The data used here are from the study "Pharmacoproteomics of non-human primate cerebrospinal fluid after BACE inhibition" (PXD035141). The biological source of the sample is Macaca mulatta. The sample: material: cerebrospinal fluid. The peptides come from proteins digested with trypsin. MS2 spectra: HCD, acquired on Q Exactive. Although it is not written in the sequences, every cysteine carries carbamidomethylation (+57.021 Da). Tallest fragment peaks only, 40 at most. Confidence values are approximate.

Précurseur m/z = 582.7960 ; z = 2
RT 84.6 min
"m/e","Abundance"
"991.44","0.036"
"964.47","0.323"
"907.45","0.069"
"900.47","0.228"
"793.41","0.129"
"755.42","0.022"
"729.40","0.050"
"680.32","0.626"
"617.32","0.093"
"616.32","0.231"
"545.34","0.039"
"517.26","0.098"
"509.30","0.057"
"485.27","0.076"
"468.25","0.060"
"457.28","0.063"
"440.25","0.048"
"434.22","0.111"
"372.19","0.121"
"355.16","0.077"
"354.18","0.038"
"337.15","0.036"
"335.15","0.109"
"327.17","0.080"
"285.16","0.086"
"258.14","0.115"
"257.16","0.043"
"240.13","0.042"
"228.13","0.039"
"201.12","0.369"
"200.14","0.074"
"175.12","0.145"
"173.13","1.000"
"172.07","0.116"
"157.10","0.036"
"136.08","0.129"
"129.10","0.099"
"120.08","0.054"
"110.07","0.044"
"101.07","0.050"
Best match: SLGNIVM[Oxidation]VCR (99%)
Monoisotopic mass: 1163.5791 Da
Share of listed intensity explained: 83%
Neutral mass: 1163.577 Da
Order not fixed by the main ion series: S1-L2, V6-M7
Peak assignments:
internal GN: 172.07
a2: 173.13
y1: 175.12
internal NI-CO: 200.14
b2: 201.12
internal NI: 228.13
b3-H2O: 240.13
b3: 258.14
internal LGN: 285.16
y2: 335.15
b4-H2O: 354.18
b4-NH3: 355.16
b4: 372.19
y3: 434.22
a5: 457.28
b5-NH3: 468.25
b5: 485.27
y4-CH4SO: 517.26
y5-CH4SO: 616.32
y5: 680.32
y6: 793.41
y8-CH4SO: 900.47
y7: 907.45
y8: 964.47